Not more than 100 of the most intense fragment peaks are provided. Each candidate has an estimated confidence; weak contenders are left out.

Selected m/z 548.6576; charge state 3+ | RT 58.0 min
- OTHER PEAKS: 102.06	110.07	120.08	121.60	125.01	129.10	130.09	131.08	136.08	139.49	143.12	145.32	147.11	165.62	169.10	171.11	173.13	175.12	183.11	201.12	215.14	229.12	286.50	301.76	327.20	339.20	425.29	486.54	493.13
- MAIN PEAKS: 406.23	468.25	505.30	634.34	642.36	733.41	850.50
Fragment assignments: y1 147.11, y4 406.23, y5 505.30, y6 634.34, y7 733.41, b2 171.11, y1-H2O 129.10, y1-NH3 130.09, y2-NH3 201.12, a2 143.12, int. TL 215.14, int. VE 229.12, int. VVGA 327.20, Imm-E 102.06
Possible peptides:
1. GLVTVVGATLVEVTSAK - 90%
Theoretical neutral mass: 1642.9505 Da | Bonds covered: 6 of 16 | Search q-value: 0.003 | Neutral mass: 1642.951 Da | Order not fixed by the main ion series: G1-L2, V3-L10, T14-A16

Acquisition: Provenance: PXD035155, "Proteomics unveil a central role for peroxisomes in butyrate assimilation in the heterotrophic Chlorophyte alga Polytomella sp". Sample from Polytomella sp. SAG 198.80. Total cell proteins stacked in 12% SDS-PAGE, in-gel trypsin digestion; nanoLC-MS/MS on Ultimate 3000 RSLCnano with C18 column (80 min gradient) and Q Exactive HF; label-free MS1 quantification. The digestion used trypsin. Note that the instrument was Q Exactive HF.